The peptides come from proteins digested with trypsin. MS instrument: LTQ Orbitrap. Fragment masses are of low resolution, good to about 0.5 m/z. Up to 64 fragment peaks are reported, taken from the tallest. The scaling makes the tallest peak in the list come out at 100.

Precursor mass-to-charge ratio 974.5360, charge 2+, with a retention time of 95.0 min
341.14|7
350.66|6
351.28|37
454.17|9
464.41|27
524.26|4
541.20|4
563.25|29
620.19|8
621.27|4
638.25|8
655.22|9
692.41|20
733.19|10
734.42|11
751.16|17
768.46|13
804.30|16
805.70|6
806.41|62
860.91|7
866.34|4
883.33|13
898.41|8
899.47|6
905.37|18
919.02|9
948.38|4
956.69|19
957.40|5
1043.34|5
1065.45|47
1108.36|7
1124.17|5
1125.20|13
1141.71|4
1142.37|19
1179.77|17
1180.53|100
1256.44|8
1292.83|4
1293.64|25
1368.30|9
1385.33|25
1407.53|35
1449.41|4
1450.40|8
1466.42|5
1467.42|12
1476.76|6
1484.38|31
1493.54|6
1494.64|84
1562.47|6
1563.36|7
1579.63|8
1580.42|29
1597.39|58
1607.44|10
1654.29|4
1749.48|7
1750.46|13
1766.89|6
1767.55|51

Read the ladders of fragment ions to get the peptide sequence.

A precursor at m/z 974.5360 with charge 2+ means a neutral mass of 1947.057 Da.

We read the y series from the C-terminus, starting from water plus a proton (19.018):
y 351.28: +332.26 = residues left unassigned
y 464.41: +113.13 = L/I
y 563.25: +98.84 = V
y 692.41: +129.16 = E
y 806.41: +114.00 = N
y 905.37: +98.96 = V
y 1065.45: +160.08 = C(+57.02)
y 1180.53: +115.08 = D
y 1293.64: +113.11 = L/I
y 1407.53: +113.89 = N
y 1494.64: +87.11 = S
y 1607.44: +112.80 = L/I
From: last y ion; to: whole peptide (MH+); difference: 340.62 = residues left unassigned

b fragments, read from the N-terminus, starting with one proton (1.007):
b 341.14: +340.13 = residues left unassigned
b 454.17: +113.03 = L/I
b 541.20: +87.03 = S
b 655.22: +114.02 = N
b 768.46: +113.24 = L/I
b 883.33: +114.87 = D
b 1043.34: +160.01 = C(+57.02)
b 1142.37: +99.03 = V
b 1256.44: +114.07 = N
b 1385.33: +128.89 = E
b 1484.38: +99.05 = V
b 1767.55: +283.17 = perhaps P + W (order unknown)
From the last b ion to the whole peptide (MH+, less water): 162.50 = residues left unassigned

b 1767.55 plus y 351.28 differs from the neutral mass plus two protons by 169.76 = perhaps A + V, or G + L/I (order unknown)

Partial sequence: [gap 340.13]LSNLDC[Carbamidomethyl]VNEVL[gap 169.76][gap 162.50]. Mass does not tell L from I, so L stands for either.

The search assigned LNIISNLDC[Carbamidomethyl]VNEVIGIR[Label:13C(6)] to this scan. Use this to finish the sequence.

LNI weighs 340.211, for the gap of 340.13.
GI weighs 170.106, for the gap of 169.76.
R[Label:13C(6)] weighs 162.121, for the gap of 162.50.
Whole peptide: calculated 1947.055 Da, measured 1947.057.

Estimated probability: 99%
Ions assigned: {"341.14": "b3", "351.28": "y3", "454.17": "b4", "464.41": "y4", "524.26": "b5-NH3", "541.20": "b5", "563.25": "y5", "638.25": "b6-NH3", "655.22": "b6", "692.41": "y6", "751.16": "b7-NH3", "768.46": "b7", "804.30": "y14(2+)", "806.41": "y7", "860.91": "y15(2+)", "866.34": "b8-NH3", "883.33": "b8", "905.37": "y8", "1043.34": "b9", "1065.45": "y9", "1142.37": "b10", "1180.53": "y10", "1256.44": "b11", "1293.64": "y11", "1385.33": "b12", "1407.53": "y12", "1466.42": "b13-H2O", "1476.76": "y13-H2O", "1484.38": "b13", "1494.64": "y13", "1579.63": "b14-H2O", "1607.44": "y14", "1767.55": "b16"}